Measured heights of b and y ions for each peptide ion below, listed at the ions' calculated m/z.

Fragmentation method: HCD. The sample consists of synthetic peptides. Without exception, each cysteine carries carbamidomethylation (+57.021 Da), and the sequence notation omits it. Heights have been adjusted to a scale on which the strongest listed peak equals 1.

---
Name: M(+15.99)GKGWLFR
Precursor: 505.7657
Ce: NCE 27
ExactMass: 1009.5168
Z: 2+
Mz: [175.119,205.064,322.187,333.159,339.690,390.181,403.737,432.248,435.271,576.260,621.351,678.372,689.344,806.467,836.412,863.489]
relInt: [0.198,0.090,0.152,0.100,0.032,0.038,0.199,0.130,0.180,0.029,0.182,1.000,0.067,0.118,0.063,0.149]
ion: ["y1","b2","y2","b3","y5++","b4","y6++","y7++","y3","b5","y4","y5","b6","y6","b7","y7"]

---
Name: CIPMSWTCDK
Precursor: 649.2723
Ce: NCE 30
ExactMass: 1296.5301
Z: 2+
Mz: [147.113,274.122,422.170,512.715,523.218,709.297,796.329,927.370,1024.423]
relInt: [0.066,0.209,0.046,0.352,0.073,0.018,0.204,0.088,1.000]
ion: ["y1","b2","y3","y8++","y4","y5","y6","y7","y8"]

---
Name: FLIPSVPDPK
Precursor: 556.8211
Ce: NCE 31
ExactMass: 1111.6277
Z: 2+
Mz: [147.113,244.166,261.160,359.193,370.203,374.244,426.745,456.245,555.314,642.346,739.398,852.483,965.567]
relInt: [0.029,0.475,0.852,0.003,0.095,0.042,0.025,0.238,0.028,0.043,1.000,0.148,0.008]
ion: ["y1","y2","b2","y3","y7++","b3","y8++","y4","y5","y6","y7","y8","y9"]

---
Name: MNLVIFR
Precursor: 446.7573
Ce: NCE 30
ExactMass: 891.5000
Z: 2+
Mz: [175.119,246.091,322.187,359.175,435.271,458.243,534.340,647.424,761.467]
relInt: [0.204,0.745,0.169,0.187,1.000,0.016,0.872,0.890,0.646]
ion: ["y1","b2","y2","b3","y3","b4","y4","y5","y6"]

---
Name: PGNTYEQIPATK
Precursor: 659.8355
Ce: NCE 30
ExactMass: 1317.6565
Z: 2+
Mz: [147.113,155.081,248.160,269.124,319.198,370.172,416.250,529.334,533.235,657.393,662.278,786.436,790.337,903.421,949.499,1050.547,1164.589,1221.611]
relInt: [0.288,0.239,0.187,0.232,0.071,0.118,1.000,0.105,0.044,0.062,0.044,0.141,0.132,0.172,0.189,0.093,0.061,0.130]
ion: ["y1","b2","y2","b3","y3","b4","y4","y5","b5","y6","b6","y7","b7","b8","y8","y9","y10","y11"]

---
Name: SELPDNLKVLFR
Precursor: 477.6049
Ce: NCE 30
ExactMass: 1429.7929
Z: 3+
Mz: [175.119,217.082,322.187,330.166,435.271,445.285,502.798,534.340,551.324,607.866,662.435,672.388,775.519,889.562,1004.589,1101.641]
relInt: [0.040,0.399,0.030,0.019,0.071,0.092,0.103,0.140,1.000,0.394,0.143,0.009,0.037,0.051,0.059,0.025]
ion: ["y1","b2","y2","b3","y3","y7++","y8++","y4","y9++","y10++","y5","y11++","y6","y7","y8","y9"]

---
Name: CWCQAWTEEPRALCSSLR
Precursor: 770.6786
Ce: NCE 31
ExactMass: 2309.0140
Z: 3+
Mz: [175.119,347.117,507.148,530.290,594.811,622.298,635.206,659.333,706.244,709.856,802.896,806.419,838.415,902.444,982.459,1059.573,1075.499]
relInt: [0.060,0.256,0.129,0.346,0.110,0.005,0.032,0.088,0.027,0.371,0.529,0.019,0.525,0.445,1.000,0.023,0.048]
ion: ["y1","b2","b3","y9++","y10++","y5","b4","y11++","b5","y12++","y13++","y7","y14++","y15++","y16++","y9","y17++"]

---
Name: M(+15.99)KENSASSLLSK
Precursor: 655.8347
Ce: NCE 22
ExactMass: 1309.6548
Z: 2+
Mz: [147.113,234.145,276.138,347.229,405.180,460.313,482.724,519.223,539.266,547.345,582.317,582.782,606.255,634.377,677.292,705.414,764.324,792.446,851.356,906.489,964.440,1035.532,1077.525,1163.627,1164.557]
relInt: [0.250,1.000,0.948,0.330,0.529,0.074,0.051,0.182,0.108,0.129,0.218,0.138,0.094,0.257,0.124,0.242,0.058,0.272,0.051,0.579,0.179,0.816,0.361,0.062,0.141]
ion: ["y1","y2","b2","y3","b3","y4","b9++","b4","b10++","y5","y11++","b11++","b5","y6","b6","y7","b7","y8","b8","y9","b9","y10","b10","y11","b11"]

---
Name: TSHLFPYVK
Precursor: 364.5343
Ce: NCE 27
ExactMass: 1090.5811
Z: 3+
Mz: [147.113,246.181,253.652,326.146,327.186,342.179,409.245,439.230,452.258,495.774,506.297,586.298,653.366,683.351,766.450,846.414]
relInt: [0.417,0.400,0.534,0.465,0.017,0.038,0.355,0.344,0.072,0.295,1.000,0.185,0.133,0.018,0.148,0.019]
ion: ["y1","y2","y4++","b3","y5++","b6++","y3","b4","y7++","y8++","y4","b5","y5","b6","y6","b7"]

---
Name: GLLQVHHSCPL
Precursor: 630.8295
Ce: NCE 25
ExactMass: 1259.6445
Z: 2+
Mz: [132.102,171.113,229.155,284.197,389.185,516.756,545.777,602.319,648.383,750.335,785.442,849.404,872.474,977.462,1032.504]
relInt: [0.108,0.081,1.000,0.105,0.139,0.272,0.231,0.090,0.106,0.252,0.136,0.179,0.179,0.129,0.792]
ion: ["y1","b2","y2","b3","y3","b9++","y9++","y10++","b6","y6","b7","y7","b8","y8","b9"]

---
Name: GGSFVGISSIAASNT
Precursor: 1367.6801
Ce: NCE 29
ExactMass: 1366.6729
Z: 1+
Mz: [202.082,234.108,349.151,392.178,448.219,463.215,505.241,576.299,618.325,663.331,705.357,750.363,792.389,905.473,920.468,976.510,1019.537,1047.547,1134.579,1248.622]
relInt: [0.063,0.087,0.263,0.141,0.599,0.309,0.471,0.266,1.000,0.112,0.667,0.298,0.451,0.406,0.200,0.414,0.182,0.282,0.185,0.068]
ion: ["b3","y2","b4","y4","b5","y5","b6","y6","b7","y7","b8","y8","b9","b10","y10","b11","y11","b12","b13","b14"]

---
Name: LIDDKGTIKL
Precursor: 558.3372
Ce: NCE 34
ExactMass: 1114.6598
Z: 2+
Mz: [132.102,227.175,260.197,342.202,373.281,387.740,445.253,457.229,474.329,492.790,501.795,531.350,585.324,642.346,659.445,743.393,774.472,856.477,889.499,984.572,1002.583]
relInt: [0.064,0.248,0.304,0.056,0.023,0.048,0.168,0.045,0.020,0.026,0.294,0.109,0.045,0.027,0.203,0.233,0.169,0.115,1.000,0.035,0.223]
ion: ["y1","b2","y2","b3","y3","y7++","y8++","b4","y4","b9++","y9++","y5","b5","b6","y6","b7","y7","b8","y8","b9","y9"]

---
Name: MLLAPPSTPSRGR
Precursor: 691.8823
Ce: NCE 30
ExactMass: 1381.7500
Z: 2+
Mz: [175.119,232.140,245.132,358.216,429.253,477.759,513.278,569.820,572.326,626.362,857.459,954.512,1025.549,1138.633]
relInt: [0.150,0.033,0.338,0.321,0.111,1.000,0.240,0.176,0.040,0.077,0.133,0.441,0.064,0.046]
ion: ["y1","y2","b2","b3","b4","y9++","y10++","y11++","y5","y12++","y8","y9","y10","y11"]